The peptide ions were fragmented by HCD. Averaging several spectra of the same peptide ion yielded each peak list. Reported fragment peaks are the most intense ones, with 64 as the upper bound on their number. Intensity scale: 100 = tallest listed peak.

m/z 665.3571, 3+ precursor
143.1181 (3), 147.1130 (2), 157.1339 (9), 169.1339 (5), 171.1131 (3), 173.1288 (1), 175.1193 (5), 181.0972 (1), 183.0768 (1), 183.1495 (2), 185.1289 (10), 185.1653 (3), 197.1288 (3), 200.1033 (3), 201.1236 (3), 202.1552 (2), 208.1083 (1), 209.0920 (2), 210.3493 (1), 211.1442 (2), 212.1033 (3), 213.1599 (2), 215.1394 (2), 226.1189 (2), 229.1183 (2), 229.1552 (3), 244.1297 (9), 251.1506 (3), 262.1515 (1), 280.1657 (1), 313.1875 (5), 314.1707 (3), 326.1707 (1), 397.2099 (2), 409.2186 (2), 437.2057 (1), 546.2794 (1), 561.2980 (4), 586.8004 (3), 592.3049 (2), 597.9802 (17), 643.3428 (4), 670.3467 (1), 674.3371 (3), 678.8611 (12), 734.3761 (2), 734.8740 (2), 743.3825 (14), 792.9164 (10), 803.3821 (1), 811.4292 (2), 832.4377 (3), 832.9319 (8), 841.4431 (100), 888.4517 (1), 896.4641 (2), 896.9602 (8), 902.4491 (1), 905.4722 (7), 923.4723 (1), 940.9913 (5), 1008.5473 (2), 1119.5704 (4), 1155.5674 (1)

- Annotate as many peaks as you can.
  175.1193  y1+
262.1515  y2+
409.2186  y3+
546.2794  y4+
674.3371  y5+
803.3821  y6+
902.4491  y7+
586.8004  y9++
643.3428  y10++
678.8611  y11++
743.3825  y12++
792.9164  y13++
841.4431  y14++
561.2980  y14+++
905.4722  y15++
940.9913  y16++
185.1289  b2+
313.1875  b3+
1155.5674  y9-NH3+
670.3467  y11-NH3++
734.3761  y12-H2O++
734.8740  y12-NH3++
832.4377  y14-H2O++
832.9319  y14-NH3++
896.4641  y15-H2O++
896.9602  y15-NH3++
157.1339  a2+
169.1339  PV-CO internal
197.1288  PV internal
200.1033  AQ internal
201.1236  VE-CO internal
226.1189  QP internal
229.1183  VE internal
314.1707  EAI internal
326.1707  PVE internal
397.2099  PVEA internal

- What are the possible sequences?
  LAQPVEAINRVEQHFSR (prob. 99%)